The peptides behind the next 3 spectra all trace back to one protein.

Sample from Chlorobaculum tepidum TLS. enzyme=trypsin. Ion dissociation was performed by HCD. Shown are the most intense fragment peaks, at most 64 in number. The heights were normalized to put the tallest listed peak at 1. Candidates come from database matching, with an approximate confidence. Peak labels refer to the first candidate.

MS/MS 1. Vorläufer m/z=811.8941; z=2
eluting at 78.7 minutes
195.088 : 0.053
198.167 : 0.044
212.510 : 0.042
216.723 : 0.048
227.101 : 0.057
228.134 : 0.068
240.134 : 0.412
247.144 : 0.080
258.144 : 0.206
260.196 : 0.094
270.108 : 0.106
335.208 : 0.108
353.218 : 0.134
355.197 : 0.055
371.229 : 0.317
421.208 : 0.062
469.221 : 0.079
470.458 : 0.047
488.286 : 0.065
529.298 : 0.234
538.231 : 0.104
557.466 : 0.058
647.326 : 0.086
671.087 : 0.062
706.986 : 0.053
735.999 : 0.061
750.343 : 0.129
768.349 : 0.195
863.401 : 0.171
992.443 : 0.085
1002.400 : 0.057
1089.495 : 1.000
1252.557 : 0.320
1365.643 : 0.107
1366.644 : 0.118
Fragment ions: 647.326 y5 | 863.401 y7 | 992.443 y8 | 1089.495 y9 | 1252.557 y10 | 1365.643 y11 | 258.144 b2 | 371.229 b3 | 240.134 b2-18 | 353.218 b3-18 | 227.101 PE internal | 1366.644 y11 M+1
Suggested sequence: EKIYPESETNAWR
How sure: 99%

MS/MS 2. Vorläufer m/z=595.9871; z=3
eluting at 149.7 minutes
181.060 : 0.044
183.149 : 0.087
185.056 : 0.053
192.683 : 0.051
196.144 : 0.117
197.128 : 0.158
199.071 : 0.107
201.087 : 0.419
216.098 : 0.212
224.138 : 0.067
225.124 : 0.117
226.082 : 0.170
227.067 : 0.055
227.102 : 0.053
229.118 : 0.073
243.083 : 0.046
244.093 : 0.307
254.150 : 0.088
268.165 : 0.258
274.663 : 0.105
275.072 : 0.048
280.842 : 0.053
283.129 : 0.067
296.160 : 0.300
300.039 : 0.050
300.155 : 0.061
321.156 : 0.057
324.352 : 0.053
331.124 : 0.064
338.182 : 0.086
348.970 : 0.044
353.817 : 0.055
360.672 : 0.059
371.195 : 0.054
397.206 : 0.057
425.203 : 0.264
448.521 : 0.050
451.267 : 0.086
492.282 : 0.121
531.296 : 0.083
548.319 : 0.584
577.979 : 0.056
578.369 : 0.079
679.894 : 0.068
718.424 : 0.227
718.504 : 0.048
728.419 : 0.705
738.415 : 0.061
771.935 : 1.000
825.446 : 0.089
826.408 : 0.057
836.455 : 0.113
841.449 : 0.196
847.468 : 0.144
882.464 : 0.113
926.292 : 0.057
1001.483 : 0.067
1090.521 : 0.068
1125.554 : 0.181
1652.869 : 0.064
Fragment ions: 338.182 y2 | 451.267 y3 | 548.319 y4 | 274.663 y4^2+ | 718.424 y6 | 847.468 y7 | 679.894 y11^2+ | 728.419 y12^2+ | 771.935 y13^2+ | 836.455 y14^2+ | 244.093 b2 | 331.124 b3 | 826.408 b7 | 1125.554 b10 | 321.156 y2-17 | 531.296 y4-17 | 226.082 b2-18 | 227.067 b2-17 | 216.098 a2 | 268.165 GLP internal | 300.155 LEG internal | 397.206 EGLP internal | 738.415 PLRELE internal
Suggested sequence: NESPLRELEGLPLYR
How sure: 99%

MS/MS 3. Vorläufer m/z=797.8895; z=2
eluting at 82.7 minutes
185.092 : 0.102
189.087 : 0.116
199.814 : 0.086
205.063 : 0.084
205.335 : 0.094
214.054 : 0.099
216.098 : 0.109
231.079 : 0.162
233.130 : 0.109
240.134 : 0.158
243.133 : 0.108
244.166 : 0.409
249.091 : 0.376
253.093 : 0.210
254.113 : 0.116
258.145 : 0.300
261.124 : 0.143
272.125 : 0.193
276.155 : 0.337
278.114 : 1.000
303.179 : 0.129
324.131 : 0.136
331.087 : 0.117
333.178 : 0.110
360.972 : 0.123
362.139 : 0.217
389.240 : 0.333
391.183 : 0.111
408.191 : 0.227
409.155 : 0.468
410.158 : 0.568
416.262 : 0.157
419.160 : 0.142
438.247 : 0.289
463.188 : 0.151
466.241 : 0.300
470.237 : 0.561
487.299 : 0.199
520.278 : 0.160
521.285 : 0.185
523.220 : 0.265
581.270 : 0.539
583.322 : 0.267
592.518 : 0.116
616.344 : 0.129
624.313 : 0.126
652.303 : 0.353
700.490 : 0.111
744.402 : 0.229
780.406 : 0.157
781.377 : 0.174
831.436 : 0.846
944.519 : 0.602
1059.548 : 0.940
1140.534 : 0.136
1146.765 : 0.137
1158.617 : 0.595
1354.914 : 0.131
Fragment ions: 303.179 y2 | 416.262 y3 | 487.299 y4 | 616.344 y5 | 744.402 y6 | 831.436 y7 | 944.519 y8 | 1059.548 y9 | 1158.617 y10 | 189.087 b2 | 272.125 b3-18 | 419.160 b4-18 | 362.139 M(ox)VD internal | 463.188 TM(ox)VD internal
Suggested sequence: STTM(ox)VDISQEALQR
How sure: 99%

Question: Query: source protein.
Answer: Uncharacterized protein (CT1213, Q8KD42).

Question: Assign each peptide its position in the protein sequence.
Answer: EKIYPESETNAWR (89-101), NESPLRELEGLPLYR (155-169), STTMVDISQEALQR (243-256).

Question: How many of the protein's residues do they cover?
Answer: covered=42; length=394 residues; coverage=11%